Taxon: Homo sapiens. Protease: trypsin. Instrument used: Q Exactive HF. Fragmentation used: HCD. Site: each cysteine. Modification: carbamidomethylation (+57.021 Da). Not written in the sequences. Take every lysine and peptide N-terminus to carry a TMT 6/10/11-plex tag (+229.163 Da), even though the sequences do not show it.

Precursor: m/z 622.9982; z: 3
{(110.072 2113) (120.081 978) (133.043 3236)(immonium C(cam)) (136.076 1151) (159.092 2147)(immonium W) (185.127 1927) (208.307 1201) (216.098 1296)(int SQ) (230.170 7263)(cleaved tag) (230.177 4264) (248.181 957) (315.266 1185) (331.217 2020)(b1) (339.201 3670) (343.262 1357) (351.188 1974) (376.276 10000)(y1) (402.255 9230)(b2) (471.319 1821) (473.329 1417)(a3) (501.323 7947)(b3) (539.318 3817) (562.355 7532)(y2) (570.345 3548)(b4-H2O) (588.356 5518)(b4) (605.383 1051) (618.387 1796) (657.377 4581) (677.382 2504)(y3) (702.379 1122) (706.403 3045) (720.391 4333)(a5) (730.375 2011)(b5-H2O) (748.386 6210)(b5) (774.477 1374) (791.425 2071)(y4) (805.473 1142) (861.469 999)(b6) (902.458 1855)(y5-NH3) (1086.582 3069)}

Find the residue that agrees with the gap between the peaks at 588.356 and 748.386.
A difference of 160.030 is observed; it matches cysteine (C) with carbamidomethylation, residue mass 160.031.

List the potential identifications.
TAVSCLSQNDWK (99%)

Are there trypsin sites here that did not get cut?
Zero.

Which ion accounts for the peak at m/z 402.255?
Identity of m/z 402.255: b2 - the first 2 residues (TA), charge 1+.